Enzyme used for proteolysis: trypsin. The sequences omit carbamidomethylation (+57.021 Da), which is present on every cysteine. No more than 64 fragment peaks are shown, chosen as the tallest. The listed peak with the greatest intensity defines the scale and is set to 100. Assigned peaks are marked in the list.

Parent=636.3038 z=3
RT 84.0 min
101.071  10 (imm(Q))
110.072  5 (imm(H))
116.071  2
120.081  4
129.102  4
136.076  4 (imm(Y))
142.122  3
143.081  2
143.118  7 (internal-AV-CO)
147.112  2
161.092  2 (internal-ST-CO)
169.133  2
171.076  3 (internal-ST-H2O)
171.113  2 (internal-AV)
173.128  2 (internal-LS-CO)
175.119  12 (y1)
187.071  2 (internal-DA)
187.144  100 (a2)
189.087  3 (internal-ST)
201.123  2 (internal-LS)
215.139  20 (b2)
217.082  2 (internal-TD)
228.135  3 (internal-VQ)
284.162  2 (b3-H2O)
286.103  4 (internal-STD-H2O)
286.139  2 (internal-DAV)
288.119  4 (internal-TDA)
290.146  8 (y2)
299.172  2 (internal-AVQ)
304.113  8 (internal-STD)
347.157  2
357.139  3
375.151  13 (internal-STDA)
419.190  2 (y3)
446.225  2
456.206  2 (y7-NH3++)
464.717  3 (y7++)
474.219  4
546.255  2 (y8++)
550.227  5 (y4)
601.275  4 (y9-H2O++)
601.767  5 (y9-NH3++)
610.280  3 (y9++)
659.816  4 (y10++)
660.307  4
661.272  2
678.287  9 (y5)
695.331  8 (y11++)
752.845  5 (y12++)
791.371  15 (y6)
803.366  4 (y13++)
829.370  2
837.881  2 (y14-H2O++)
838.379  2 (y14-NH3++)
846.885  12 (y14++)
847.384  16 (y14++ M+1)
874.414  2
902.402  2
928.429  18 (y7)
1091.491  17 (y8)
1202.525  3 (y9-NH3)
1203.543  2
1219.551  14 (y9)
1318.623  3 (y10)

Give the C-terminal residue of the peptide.
Residue: arginine (R).

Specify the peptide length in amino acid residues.
Peptide length = 16 residues.

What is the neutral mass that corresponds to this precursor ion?
Multiplying (m/z − 1.00728) by 3 gives a neutral mass of 1905.890 Da.

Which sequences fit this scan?
TLSTDAVQYHLQMEDR - 0.99

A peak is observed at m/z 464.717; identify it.
At m/z 464.717: y7++, corresponding to the last 7 residues (HLQMEDR), charge 2+.

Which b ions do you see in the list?
b2.

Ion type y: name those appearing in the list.
y1, y2, y3, y4, y5, y6, y7, y8, y9, y10, y11, y12, y13 and y14.